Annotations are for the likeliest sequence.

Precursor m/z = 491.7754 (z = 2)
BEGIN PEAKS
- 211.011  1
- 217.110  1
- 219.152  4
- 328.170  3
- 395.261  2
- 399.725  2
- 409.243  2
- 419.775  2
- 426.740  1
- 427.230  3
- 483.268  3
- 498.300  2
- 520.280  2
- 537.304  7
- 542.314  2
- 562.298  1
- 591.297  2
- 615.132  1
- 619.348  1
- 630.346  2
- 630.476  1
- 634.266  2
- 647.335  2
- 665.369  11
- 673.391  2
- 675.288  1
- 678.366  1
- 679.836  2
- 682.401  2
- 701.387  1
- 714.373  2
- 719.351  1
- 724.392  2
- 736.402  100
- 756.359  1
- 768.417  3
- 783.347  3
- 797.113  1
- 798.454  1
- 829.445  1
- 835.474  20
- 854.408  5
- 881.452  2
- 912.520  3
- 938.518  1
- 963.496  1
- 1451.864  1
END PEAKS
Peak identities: 409.243 -> y3 +VYK; 537.304 -> y4 +Q; 665.369 -> y5 +Q; 736.402 -> y6 +A; 835.474 -> y7 +V; 520.280 -> y4-NH3; 219.152 -> a2; 427.230 -> internal-VAQQ
Proposed sequence: FVAQQVYK, probability 99%
PTMs: none; Theoretical neutral mass: 981.5284 Da; Explained intensity: 68%; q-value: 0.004; Precursor neutral mass: 981.536 Da

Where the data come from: Organism: Phytophthora nicotianae. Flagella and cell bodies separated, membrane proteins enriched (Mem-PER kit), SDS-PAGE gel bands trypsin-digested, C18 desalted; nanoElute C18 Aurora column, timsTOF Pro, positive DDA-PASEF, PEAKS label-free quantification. The proteins had been digested by trypsin. The mass spectrometer was timsTOF Pro.